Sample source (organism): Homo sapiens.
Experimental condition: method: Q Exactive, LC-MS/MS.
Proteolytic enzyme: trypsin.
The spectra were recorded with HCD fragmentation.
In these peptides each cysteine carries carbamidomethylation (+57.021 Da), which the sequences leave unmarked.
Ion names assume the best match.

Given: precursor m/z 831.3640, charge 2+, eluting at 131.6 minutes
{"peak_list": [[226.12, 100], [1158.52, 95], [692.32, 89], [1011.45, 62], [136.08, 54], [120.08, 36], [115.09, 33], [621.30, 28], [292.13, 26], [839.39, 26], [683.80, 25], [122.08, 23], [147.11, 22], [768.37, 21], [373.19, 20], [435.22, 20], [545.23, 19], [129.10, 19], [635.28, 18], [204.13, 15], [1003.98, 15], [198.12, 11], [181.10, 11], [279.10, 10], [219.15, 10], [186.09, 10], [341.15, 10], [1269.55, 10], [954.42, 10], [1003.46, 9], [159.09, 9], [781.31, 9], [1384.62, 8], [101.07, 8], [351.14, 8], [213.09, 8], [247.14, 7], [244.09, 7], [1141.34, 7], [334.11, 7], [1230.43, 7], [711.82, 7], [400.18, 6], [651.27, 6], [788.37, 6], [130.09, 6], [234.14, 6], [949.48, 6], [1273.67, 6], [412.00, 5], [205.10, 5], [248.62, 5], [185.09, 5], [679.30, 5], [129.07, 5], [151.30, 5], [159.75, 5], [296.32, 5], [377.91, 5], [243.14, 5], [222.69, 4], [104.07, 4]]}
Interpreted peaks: y1+ +K = 147.11, y2+ +S = 234.14, y4+ +NS = 435.22, y5+ +W = 621.30, y6+ +F = 768.37, y7+ +A = 839.39, y8+ +D = 954.42, y9+ +G = 1011.45, y10+ +F = 1158.52, y12++ +PQ = 692.32, b2+ +YD = 279.10, b5+ +PQF = 651.27, y1-H2O+ = 129.10, y1-NH3+ = 130.09, y11-NH3+ = 1269.55, y11-NH3++ = 635.28, y12-NH3++ = 683.80, internal-DP-CO = 185.09, internal-PQ-CO = 198.12, internal-DP = 213.09, internal-PQ = 226.12, internal-GDA = 244.09, internal-DPQ = 341.15, internal-PQF = 373.19, internal-PQFGD = 545.23, immonium Q = 101.07, immonium F = 120.08, immonium Y = 136.08, immonium W = 159.09
Candidate: YDPQFGDAFWNSSK
Reliability: moderate, 80%
Other contenders: YN(deam)PQFGDAFWNSSK, very low, 10%
More than one peptide fits the precursor and some of the fragments.